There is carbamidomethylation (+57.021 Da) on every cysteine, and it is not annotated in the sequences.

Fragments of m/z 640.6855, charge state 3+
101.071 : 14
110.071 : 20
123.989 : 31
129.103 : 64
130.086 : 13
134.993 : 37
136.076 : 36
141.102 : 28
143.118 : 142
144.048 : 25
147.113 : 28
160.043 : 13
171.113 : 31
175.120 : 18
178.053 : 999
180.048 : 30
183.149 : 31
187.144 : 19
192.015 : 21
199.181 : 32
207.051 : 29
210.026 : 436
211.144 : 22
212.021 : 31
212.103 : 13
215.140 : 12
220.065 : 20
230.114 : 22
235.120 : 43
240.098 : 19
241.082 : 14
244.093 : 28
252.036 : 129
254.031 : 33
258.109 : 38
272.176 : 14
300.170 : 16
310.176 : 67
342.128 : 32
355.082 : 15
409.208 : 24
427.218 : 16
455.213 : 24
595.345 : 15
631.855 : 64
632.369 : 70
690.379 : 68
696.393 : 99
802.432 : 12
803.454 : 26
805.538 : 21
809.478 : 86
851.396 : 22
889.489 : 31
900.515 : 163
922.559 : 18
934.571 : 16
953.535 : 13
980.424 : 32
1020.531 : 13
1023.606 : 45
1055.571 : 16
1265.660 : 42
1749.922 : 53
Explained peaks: 175.120 y1 +R, 690.379 y6, 803.454 y7 +L, 900.515 y8 +P, 1265.660 y11 +PHM, 1749.922 y16, 171.113 b2 +GL, 889.489 b9, 1020.531 b10 +M, 143.118 a2, 110.071 immonium H
Top hit: GLGGELKPHMPLSVEVTR [90%]
Chemical formula: C84H142N24O25S
Precursor mass error: +2.5 ppm
Intensity explained: 17%
Cleavages seen: 7 of 17
Residues whose order the peaks leave open: G1-L2, G3-K7, P8-H9, S13-T17

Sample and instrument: enzyme=trypsin. The instrument used was Orbitrap Fusion. Note that fragments of known charge are reported as if singly charged.